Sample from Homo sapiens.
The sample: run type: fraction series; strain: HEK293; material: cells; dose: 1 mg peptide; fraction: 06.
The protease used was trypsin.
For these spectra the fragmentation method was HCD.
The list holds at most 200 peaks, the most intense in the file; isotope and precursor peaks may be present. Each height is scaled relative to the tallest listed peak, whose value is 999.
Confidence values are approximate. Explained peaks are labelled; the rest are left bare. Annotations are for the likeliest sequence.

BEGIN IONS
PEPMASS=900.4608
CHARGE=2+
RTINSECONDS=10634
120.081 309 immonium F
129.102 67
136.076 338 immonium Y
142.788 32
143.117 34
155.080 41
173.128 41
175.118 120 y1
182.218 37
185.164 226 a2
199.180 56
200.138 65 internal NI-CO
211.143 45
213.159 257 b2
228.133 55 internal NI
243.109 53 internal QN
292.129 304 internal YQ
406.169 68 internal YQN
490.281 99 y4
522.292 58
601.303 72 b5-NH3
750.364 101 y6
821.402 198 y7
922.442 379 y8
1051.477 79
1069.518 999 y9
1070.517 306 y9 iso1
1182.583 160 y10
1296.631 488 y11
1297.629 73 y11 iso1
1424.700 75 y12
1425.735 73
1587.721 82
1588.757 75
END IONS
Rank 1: LVYQNIFTAMQ[Deamidated]AMIR
P(correct): 0.99
Competing matches: nothing close
PTMs: deamidation on Q11; Elemental formula: C81H130N20O22S2